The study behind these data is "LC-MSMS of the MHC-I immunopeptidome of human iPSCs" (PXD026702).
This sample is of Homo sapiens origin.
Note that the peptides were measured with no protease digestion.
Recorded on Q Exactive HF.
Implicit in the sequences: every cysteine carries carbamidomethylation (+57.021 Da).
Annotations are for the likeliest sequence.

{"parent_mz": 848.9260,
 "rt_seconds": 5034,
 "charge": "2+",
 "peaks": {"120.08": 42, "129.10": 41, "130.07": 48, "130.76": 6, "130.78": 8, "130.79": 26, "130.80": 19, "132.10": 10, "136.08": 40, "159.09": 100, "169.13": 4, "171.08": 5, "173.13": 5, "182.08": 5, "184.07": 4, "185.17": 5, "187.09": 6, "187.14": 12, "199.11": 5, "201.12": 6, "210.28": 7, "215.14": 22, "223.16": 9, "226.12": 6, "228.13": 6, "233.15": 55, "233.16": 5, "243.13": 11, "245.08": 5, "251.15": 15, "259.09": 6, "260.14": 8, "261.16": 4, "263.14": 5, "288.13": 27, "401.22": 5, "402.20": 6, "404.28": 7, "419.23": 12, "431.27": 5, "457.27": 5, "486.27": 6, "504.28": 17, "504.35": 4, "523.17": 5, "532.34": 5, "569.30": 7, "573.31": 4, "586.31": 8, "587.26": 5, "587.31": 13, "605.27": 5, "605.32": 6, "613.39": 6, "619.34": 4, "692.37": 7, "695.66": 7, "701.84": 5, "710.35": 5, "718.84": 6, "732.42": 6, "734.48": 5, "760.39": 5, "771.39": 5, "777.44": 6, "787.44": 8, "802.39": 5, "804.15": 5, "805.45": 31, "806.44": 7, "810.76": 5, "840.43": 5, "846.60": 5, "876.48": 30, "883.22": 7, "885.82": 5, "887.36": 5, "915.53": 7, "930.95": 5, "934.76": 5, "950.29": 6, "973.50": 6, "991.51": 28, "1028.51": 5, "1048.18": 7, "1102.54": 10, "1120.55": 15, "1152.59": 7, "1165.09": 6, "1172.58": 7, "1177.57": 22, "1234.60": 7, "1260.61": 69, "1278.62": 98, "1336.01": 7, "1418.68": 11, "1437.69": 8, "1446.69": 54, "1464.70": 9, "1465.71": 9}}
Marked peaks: y1 +L 132.10, y2 +T 233.15, y3 +W 419.23, b4 504.28, b6 +ST 692.37, b7 +I 805.45, b8 +A 876.48, b9 +D 991.51, b10 +E 1120.55, b11 +G 1177.57, b12 +T 1278.62, b13 +W 1464.70, y2-H2O 215.14, y3-H2O 401.22, b4-H2O 486.27, b5-H2O 573.31, b7-H2O 787.44, b9-H2O 973.50, b10-H2O 1102.54, b12-H2O 1260.61, b13-H2O 1446.69, internal LF-CO 233.16, internal DE 245.08, internal TW-CO 260.14, internal LF 261.16, internal TW 288.13, imm. F 120.08, imm. W 159.09, b13 isotope 1465.71
ID: KLFDSTIADEGTWTL
Assignment confidence: 0.99
Modifications: none; Elemental formula: C77H117N17O26; Theoretical neutral mass: 1695.8356 Da; Precursor mass error: +1.1 ppm; Share of listed intensity explained: 55%; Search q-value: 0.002; Observed mass: 1695.837 Da; Stretches of unproven order: K1-D4, S5-T6